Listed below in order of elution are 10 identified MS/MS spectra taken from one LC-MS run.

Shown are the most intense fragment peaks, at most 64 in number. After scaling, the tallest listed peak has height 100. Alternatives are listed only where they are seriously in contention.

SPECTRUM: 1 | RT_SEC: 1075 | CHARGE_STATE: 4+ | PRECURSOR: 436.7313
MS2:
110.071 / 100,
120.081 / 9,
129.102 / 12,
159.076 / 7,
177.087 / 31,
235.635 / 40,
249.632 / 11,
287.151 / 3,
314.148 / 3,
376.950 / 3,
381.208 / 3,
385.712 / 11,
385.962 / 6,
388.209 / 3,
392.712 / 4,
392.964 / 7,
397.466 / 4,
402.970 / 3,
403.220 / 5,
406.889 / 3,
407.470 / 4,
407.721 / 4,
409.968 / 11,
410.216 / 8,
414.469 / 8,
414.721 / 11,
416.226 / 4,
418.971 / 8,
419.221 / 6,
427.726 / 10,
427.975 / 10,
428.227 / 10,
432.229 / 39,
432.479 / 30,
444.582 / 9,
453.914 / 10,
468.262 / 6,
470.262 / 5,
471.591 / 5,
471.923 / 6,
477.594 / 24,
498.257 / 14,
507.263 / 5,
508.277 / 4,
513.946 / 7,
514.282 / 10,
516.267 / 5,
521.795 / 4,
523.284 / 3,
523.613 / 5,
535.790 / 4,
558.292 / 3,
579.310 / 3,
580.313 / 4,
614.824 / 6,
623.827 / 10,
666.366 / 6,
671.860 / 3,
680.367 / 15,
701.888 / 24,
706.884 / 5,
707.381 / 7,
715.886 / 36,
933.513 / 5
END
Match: FRGHSKTREFLAHSA
Certainty: almost certain
Share of listed intensity explained: 58% | Bond coverage: 8 of 14 | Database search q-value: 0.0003 | Order taken from the database: F1-H4, R8-F10, S14-A15
Fragment annotation: 110.07 (H immonium), 120.08 (F immonium), 159.08 (y2-H2O), 177.09 (y2), 249.63 (b4++), 287.15 (b2-NH3), 314.15 (y3), 407.72 (b7++), 410.22 (GHSK internal), 432.23 (prec-H2O++++), 432.48 (prec-NH3++++), 453.91 (b11+++), 470.26 (a4), 477.59 (b12+++), 498.26 (b4), 507.26 (y9-H2O++), 516.27 (y9++), 523.28 (b13+++), 580.31 (y10++), 614.82 (b10-H2O++), 623.83 (b10++), 671.86 (b11-NH3++), 680.37 (b11++), 706.88 (b12-H2O++), 707.38 (b12-NH3++), 715.89 (b12++)

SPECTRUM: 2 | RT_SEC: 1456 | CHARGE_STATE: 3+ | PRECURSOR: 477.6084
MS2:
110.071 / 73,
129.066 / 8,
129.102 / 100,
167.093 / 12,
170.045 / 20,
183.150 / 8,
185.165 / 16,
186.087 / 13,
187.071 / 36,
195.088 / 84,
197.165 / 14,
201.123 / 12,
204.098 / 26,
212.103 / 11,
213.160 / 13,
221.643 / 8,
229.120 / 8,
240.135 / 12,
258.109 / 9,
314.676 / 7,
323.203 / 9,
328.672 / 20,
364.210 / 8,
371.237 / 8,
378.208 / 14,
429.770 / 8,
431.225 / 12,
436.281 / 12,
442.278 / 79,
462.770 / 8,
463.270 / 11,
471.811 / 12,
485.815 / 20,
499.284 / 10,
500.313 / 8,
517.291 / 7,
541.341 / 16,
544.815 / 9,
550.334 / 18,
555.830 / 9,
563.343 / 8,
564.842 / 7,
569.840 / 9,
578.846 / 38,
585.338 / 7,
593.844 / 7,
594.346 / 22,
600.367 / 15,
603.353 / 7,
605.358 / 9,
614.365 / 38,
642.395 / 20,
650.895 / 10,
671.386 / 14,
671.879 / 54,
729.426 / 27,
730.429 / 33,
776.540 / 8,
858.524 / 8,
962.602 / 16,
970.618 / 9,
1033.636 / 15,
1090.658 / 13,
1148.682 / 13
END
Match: HGPPKKILVEGANA
Certainty: almost certain
Share of listed intensity explained: 36% | Bond coverage: 8 of 13 | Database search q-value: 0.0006 | Order taken from the database: H1-G2, P3-K5, K6-L8
Fragment annotation: 110.07 (H immonium), 167.09 (a2), 186.09 (y2-H2O), 187.07 (y2-NH3), 195.09 (b2), 204.10 (y2), 258.11 (y3-NH3), 436.28 (b8++), 485.82 (b9++), 517.29 (b5), 550.33 (b10++), 569.84 (b11-H2O++), 578.85 (b11++), 605.36 (b12-H2O++), 614.37 (b12++), 671.39 (b13++), 970.62 (b9)

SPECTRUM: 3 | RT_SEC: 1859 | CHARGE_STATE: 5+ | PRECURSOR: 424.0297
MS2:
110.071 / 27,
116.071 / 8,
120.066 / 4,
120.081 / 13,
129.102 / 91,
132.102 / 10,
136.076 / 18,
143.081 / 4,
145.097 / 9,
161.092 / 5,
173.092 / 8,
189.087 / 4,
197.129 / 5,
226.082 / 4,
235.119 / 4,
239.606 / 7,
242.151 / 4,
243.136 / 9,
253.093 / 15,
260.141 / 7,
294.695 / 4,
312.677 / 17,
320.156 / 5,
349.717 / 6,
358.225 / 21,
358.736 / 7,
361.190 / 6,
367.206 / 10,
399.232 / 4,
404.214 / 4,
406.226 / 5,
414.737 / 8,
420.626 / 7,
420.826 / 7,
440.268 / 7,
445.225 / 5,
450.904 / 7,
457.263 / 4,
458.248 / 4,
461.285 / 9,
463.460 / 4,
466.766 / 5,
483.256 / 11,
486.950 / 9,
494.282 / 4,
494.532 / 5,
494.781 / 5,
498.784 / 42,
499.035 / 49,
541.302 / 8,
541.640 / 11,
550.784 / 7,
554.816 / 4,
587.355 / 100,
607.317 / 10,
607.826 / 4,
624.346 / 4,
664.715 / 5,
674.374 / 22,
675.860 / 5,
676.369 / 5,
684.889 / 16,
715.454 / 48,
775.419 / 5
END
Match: HDNKYIRYFPGHSKRVV
Certainty: highly likely
Share of listed intensity explained: 16% | Bond coverage: 4 of 16 | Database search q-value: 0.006 | Order taken from the database: H1-D2, N3-K4, I6-H12, S13-V17
Fragment annotation: 110.07 (H immonium), 120.08 (F immonium), 136.08 (Y immonium), 239.61 (b4-NH3++), 253.09 (b2), 294.70 (y5++), 420.63 (prec-NH3^5), 420.83 (prec-NH3^5 isotope), 486.95 (y12+++), 541.30 (y13+++), 541.64 (y13+++ isotope)

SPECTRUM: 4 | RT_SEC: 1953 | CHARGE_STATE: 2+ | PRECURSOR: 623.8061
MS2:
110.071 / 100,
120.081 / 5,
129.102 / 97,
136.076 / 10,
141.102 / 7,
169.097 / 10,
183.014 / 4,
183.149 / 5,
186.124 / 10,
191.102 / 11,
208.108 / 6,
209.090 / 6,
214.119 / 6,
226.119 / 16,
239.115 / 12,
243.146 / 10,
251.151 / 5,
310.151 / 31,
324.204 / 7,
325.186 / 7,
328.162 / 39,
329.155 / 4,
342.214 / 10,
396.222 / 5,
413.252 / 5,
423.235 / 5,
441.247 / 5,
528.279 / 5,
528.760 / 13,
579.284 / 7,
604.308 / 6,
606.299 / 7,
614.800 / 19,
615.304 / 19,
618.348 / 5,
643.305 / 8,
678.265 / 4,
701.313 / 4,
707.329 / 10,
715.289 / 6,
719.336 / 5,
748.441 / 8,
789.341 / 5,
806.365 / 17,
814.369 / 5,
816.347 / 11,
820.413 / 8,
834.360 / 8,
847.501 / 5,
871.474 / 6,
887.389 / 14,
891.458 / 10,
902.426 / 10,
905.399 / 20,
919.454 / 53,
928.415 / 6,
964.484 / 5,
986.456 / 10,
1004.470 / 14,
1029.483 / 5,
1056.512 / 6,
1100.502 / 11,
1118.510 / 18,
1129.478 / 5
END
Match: KNVADDYIHTA
Certainty: almost certain
Share of listed intensity explained: 71% | Bond coverage: 10 of 10 | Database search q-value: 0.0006 | Order taken from the database: none
Fragment annotation: 110.07 (H immonium), 136.08 (Y immonium), 186.12 (NV-CO internal), 191.10 (y2), 214.12 (NV internal), 226.12 (b2-NH3), 239.12 (HT internal), 243.15 (b2), 251.15 (IH internal), 310.15 (y3-H2O), 324.20 (b3-H2O), 325.19 (b3-NH3), 328.16 (y3), 342.21 (b3), 396.22 (b4-NH3), 413.25 (b4), 423.24 (y4-H2O), 441.25 (y4), 528.28 (b5), 528.76 (b9++), 579.28 (b10++), 604.31 (y5), 614.80 (prec-H2O++), 615.30 (prec-H2O++ isotope), 643.31 (b6), 719.34 (y6), 789.34 (b7-NH3), 806.37 (b7), 816.35 (y7-H2O), 834.36 (y7), 887.39 (y8-H2O), 891.46 (a8), 902.43 (b8-NH3), 905.40 (y8), 919.45 (b8), 986.46 (y9-H2O), 1004.47 (y9), 1056.51 (b9), 1100.50 (y10-H2O), 1118.51 (y10)

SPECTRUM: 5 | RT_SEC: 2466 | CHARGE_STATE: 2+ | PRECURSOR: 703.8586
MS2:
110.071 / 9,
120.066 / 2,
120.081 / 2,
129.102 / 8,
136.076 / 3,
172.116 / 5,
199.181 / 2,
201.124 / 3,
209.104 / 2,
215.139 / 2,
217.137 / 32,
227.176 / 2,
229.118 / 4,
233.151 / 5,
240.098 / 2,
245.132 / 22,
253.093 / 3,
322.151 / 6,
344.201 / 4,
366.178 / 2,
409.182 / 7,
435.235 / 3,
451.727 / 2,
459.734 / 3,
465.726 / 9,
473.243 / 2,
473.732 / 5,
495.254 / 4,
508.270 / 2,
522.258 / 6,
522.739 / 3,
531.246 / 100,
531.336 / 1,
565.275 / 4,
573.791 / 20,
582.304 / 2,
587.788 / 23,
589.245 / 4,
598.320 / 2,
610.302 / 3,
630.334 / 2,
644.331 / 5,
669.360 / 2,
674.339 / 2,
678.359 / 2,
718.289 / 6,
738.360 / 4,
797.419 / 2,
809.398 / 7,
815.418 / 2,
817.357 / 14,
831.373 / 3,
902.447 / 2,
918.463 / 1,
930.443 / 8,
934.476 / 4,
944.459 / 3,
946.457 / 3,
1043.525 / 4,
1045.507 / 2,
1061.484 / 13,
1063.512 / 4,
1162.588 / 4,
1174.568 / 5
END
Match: MLVEHQAHDILT
Certainty: almost certain
Share of listed intensity explained: 67% | Bond coverage: 10 of 11 | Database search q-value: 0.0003 | Order taken from the database: M1-L2
Fragment annotation: 110.07 (H immonium), 120.07 (y1), 199.18 (IL-CO internal), 201.12 (VE-CO internal), 209.10 (AH internal), 215.14 (y2-H2O), 217.14 (a2), 227.18 (IL internal), 229.12 (VE internal), 233.15 (y2), 245.13 (b2), 253.09 (HD internal), 344.20 (b3), 366.18 (VEH internal), 473.24 (b4), 473.73 (b8++), 531.25 (b9++), 582.30 (a5), 587.79 (b10++), 598.32 (y5), 610.30 (b5), 644.33 (b11++), 669.36 (y6), 738.36 (b6), 797.42 (y7), 809.40 (b7), 918.46 (a8), 934.48 (y8), 946.46 (b8), 1045.51 (y9-H2O), 1061.48 (b9), 1063.51 (y9), 1162.59 (y10), 1174.57 (b10)

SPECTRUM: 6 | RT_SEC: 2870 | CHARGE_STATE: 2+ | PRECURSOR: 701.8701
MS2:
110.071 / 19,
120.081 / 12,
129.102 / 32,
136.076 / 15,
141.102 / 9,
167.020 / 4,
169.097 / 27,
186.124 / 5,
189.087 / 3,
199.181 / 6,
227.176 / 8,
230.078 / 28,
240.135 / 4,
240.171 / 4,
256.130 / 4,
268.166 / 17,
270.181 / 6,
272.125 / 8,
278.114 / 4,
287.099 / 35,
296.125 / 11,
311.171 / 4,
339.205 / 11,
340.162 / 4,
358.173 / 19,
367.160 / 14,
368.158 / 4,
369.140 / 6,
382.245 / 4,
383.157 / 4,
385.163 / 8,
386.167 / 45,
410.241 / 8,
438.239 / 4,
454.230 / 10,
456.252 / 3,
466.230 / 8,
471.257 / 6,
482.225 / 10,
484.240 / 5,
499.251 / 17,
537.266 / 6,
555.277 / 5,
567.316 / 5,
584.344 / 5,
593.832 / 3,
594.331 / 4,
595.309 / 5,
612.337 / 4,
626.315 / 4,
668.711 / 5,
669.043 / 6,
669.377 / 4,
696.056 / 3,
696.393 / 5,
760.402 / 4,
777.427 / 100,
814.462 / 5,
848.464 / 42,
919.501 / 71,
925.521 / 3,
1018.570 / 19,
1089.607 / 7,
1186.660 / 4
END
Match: ESPAVAAPAYSRAL
Certainty: highly likely
Share of listed intensity explained: 53% | Bond coverage: 6 of 13 | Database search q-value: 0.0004 | Order taken from the database: E1-S2, P8-L14
Fragment annotation: 136.08 (Y immonium), 141.10 (PA-CO internal), 169.10 (PA internal), 189.09 (a2), 240.14 (AAP internal), 256.13 (SPA internal), 268.17 (PAV internal), 296.13 (b3-H2O), 311.17 (AAPA internal), 339.21 (PAVA internal), 367.16 (b4-H2O), 410.24 (PAVAA internal), 466.23 (b5-H2O), 484.24 (b5), 537.27 (b6-H2O), 555.28 (b6), 593.83 (y12++), 594.33 (y12++ isotope), 626.32 (b7), 760.40 (y7-NH3), 777.43 (y7), 848.46 (y8), 919.50 (y9), 1018.57 (y10), 1089.61 (y11), 1186.66 (y12)

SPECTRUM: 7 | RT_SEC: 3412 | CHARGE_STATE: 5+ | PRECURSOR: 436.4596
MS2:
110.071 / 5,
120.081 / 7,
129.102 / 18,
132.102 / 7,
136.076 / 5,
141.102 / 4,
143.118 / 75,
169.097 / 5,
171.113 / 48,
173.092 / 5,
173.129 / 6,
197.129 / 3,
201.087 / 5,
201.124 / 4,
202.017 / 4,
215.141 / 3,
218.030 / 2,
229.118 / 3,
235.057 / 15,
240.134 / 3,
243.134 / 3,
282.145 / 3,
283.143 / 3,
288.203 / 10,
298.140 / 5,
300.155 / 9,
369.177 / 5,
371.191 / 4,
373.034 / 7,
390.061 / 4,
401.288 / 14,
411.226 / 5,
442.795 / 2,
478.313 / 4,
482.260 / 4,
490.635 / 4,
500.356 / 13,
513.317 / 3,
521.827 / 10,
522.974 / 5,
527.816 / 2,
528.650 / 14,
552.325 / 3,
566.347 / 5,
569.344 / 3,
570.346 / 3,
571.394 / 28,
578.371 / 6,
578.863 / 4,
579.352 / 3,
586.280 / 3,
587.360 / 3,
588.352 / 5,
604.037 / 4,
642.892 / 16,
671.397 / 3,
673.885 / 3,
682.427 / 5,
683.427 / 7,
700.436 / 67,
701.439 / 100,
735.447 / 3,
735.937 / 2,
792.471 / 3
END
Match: APAEILNGKEISAQIRARLK
Certainty: highly likely
Share of listed intensity explained: 18% | Bond coverage: 11 of 19 | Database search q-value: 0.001 | Order taken from the database: A1-P2, G8-K9, Q14-K20
Fragment annotation: 129.10 (y1-H2O), 141.10 (a2), 169.10 (b2), 240.13 (b3), 369.18 (b4), 442.80 (y7++), 478.31 (y8++), 482.26 (b5), 490.64 (y13+++), 513.32 (y9-NH3++), 521.83 (y9++), 528.65 (y14+++), 566.35 (y15+++), 578.37 (y10++), 604.04 (y16+++), 642.89 (y11++), 735.45 (y13++), 792.47 (y14++)

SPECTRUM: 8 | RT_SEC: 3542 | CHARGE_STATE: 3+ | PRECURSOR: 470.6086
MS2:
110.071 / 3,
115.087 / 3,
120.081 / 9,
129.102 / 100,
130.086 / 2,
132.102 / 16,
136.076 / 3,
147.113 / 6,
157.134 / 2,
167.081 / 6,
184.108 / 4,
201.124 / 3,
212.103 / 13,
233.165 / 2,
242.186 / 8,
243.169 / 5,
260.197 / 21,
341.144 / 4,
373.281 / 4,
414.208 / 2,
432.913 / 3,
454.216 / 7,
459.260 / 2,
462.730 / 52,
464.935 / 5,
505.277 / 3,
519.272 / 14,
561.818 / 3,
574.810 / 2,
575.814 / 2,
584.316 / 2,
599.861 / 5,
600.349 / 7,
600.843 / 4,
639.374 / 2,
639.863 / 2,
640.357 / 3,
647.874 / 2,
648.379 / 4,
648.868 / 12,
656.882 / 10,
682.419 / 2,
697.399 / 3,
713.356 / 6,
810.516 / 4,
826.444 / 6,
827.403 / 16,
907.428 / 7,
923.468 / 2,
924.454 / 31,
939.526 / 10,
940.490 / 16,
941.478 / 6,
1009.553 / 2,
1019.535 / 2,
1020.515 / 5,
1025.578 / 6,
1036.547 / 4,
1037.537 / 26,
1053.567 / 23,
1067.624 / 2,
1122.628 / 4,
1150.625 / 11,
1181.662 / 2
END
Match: PNEQARLDILKI
Certainty: almost certain
Share of listed intensity explained: 47% | Bond coverage: 7 of 11 | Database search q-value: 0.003 | Order taken from the database: Q4-D8
Fragment annotation: 132.10 (y1), 184.11 (a2), 212.10 (b2), 242.19 (y2-H2O), 243.17 (y2-NH3), 260.20 (y2), 341.14 (b3), 373.28 (y3), 454.22 (b8-NH3++), 462.73 (b8++), 464.94 (prec-NH3+++), 519.27 (b9++), 575.81 (b10++), 599.86 (y10++), 639.86 (b11++), 647.87 (y11-H2O++), 656.88 (y11++), 907.43 (b8-NH3), 924.45 (b8), 1019.54 (b9-H2O), 1020.52 (b9-NH3), 1037.54 (b9), 1122.63 (a10), 1150.63 (b10)

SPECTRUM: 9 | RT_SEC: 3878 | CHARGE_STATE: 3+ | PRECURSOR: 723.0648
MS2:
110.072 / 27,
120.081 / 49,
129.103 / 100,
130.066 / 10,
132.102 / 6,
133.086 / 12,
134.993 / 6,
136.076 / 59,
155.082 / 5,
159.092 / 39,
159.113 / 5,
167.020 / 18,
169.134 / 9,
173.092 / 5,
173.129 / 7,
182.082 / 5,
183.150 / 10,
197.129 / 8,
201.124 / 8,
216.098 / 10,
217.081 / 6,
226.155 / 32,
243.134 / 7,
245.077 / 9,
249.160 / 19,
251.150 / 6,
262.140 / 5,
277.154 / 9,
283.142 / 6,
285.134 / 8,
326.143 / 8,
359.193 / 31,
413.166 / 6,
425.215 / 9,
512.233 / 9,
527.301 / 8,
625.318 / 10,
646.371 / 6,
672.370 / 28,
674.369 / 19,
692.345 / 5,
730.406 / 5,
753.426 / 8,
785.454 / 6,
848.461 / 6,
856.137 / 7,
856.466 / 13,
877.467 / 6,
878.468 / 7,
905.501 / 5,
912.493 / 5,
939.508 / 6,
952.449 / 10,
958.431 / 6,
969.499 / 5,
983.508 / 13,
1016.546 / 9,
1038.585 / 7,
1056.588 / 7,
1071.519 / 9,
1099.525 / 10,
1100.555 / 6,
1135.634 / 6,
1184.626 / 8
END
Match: YLIHFPVSVKPGEEVIPKD
Certainty: highly likely
Share of listed intensity explained: 36% | Bond coverage: 8 of 18 | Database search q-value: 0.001 | Order taken from the database: Y1-L2, I3-H4, P6-V9, P11-V15, K18-D19
Fragment annotation: 110.07 (H immonium), 120.08 (F immonium), 136.08 (Y immonium), 249.16 (a2), 262.14 (y2), 277.15 (b2), 359.19 (y3), 413.17 (PGEE internal), 512.23 (PGEEV internal), 527.30 (b4), 625.32 (PGEEVI internal), 646.37 (a5), 674.37 (b5), 848.46 (b15++), 939.51 (b8-H2O), 983.51 (y9), 1038.59 (b9-H2O), 1056.59 (b9)

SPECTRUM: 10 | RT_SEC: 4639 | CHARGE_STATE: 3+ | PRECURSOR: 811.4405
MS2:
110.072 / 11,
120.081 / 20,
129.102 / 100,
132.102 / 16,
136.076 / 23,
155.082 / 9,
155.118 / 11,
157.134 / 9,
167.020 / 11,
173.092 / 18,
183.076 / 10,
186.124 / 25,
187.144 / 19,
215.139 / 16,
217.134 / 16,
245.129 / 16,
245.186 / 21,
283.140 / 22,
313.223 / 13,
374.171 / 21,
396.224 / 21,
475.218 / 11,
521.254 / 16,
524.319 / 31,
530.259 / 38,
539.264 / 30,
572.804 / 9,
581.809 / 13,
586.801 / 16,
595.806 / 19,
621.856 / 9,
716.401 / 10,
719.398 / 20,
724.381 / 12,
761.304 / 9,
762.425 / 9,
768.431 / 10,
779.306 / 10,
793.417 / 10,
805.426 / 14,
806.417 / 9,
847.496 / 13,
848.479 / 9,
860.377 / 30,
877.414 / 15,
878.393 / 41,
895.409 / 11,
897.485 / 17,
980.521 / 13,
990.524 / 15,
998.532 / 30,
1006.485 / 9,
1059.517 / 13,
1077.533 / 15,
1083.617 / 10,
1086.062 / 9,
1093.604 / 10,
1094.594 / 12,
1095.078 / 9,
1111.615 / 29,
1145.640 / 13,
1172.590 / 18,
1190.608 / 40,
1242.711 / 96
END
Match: EAGKDDYVKALPGQLKPFETLL
Certainty: highly likely
Share of listed intensity explained: 65% | Bond coverage: 9 of 21 | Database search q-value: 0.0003 | Order taken from the database: A2-V8, P12-L15, P17-T20
Fragment annotation: 120.08 (F immonium), 132.10 (y1), 136.08 (Y immonium), 155.08 (PG internal), 173.09 (a2), 183.08 (b2-H2O), 186.12 (GK internal), 187.14 (TL-CO internal), 215.14 (TL internal), 217.13 (PF-CO internal), 245.13 (PF internal), 245.19 (y2), 283.14 (PGQ internal), 313.22 (KAL internal), 374.17 (PFE internal), 396.22 (LPGQ internal), 475.22 (PFET internal), 524.32 (PGQLK internal), 530.26 (b10-H2O++), 539.26 (b10++), 586.80 (b11-H2O++), 595.81 (b11++), 621.86 (y11++), 719.40 (y6), 761.30 (b7-H2O), 768.43 (y21+++), 793.42 (b15++), 847.50 (y7), 860.38 (b8-H2O), 878.39 (b8), 897.49 (b17-NH3++), 1006.49 (b9), 1059.52 (b10-H2O), 1077.53 (b10), 1086.06 (b20-NH3++), 1172.59 (b11-H2O), 1190.61 (b11), 1242.71 (y11)

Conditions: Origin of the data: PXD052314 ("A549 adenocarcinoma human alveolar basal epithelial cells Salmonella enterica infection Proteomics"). Organisms in this study: Escherichia coli and Homo sapiens. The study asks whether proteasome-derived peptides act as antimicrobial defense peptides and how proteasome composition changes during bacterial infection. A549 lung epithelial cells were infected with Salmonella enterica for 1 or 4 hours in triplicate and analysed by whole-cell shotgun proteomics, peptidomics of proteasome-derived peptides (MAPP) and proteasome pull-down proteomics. A549 cells infected with Salmonella enterica; MAPP proteasome-peptide isolation, proteasome pull-down and whole-cell extract; trypsin digestion for shotgun; label-free LC-MS/MS on Orbitrap Exploris 480. Sample conditions: strain: A549; material: cells. Note that the peptides were measured with no protease digestion. Run on Orbitrap Exploris 480, fragmented with HCD.